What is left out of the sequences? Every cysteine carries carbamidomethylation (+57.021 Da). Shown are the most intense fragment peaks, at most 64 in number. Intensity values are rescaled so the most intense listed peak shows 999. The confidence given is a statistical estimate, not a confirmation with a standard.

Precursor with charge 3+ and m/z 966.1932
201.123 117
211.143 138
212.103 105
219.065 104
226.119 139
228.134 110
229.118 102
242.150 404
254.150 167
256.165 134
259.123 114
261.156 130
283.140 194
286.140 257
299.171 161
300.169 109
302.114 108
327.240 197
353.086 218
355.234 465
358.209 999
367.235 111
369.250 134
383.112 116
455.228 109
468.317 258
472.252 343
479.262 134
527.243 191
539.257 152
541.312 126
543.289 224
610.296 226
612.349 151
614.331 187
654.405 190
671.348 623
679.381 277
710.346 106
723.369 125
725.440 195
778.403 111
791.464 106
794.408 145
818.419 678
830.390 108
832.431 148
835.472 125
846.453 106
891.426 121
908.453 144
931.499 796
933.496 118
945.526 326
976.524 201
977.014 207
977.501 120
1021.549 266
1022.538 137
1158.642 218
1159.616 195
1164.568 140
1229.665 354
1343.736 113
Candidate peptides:
#1 VAAIIWAGYPGQAGGAAIANIIFGAANPGGK	90%
Modifications: none | Elemental formula: C134H206N36O36 | Theoretical neutral mass: 2895.5395 Da | Precursor error: +6.3 ppm | Intensity explained: 58% | Cleavages seen: 16 of 30 | Order taken from the database: V1-A3, G8-Y9, P10-I18, N20-I21, G29-K31
Labelled peaks:
201.123 117 n/a
211.143 138 n/a
212.103 105 internal-NP
219.065 104 n/a
226.119 139 n/a
228.134 110 internal-NI
229.118 102 n/a
242.150 404 b3
254.150 167 n/a
256.165 134 internal-AAI
259.123 114 n/a
261.156 130 y3
283.140 194 internal-PGQ
286.140 257 n/a
299.171 161 internal-IAN
300.169 109 internal-IW
302.114 108 n/a
327.240 197 a4
353.086 218 n/a
355.234 465 b4
358.209 999 y4
367.235 111 n/a
369.250 134 internal-AAII
383.112 116 n/a
455.228 109 y5-NH3
468.317 258 b5
472.252 343 y5
479.262 134 n/a
527.243 191 n/a
539.257 152 n/a
541.312 126 n/a
543.289 224 y6
610.296 226 n/a
612.349 151 n/a
614.331 187 y7
654.405 190 b6
671.348 623 y8
679.381 277 n/a
710.346 106 n/a
723.369 125 n/a
725.440 195 b7
778.403 111 n/a
791.464 106 n/a
794.408 145 n/a
818.419 678 y9
830.390 108 n/a
832.431 148 n/a
835.472 125 n/a
846.453 106 n/a
891.426 121 n/a
908.453 144 n/a
931.499 796 y10
933.496 118 n/a
945.526 326 b9
976.524 201 y22(2+)
977.014 207 n/a
977.501 120 n/a
1021.549 266 n/a
1022.538 137 n/a
1158.642 218 y12
1159.616 195 n/a
1164.568 140 n/a
1229.665 354 y13
1343.736 113 n/a

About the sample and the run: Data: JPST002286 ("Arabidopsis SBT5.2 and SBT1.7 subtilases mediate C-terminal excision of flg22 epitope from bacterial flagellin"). The sample: organism: Arabidopsis thaliana; strain: Columbia; material: leaf apoplastic fluid; genotype: wild type; extract: Lys-C/trypsin digest. The sample was digested using trypsin. These are HCD spectra acquired on Q Exactive.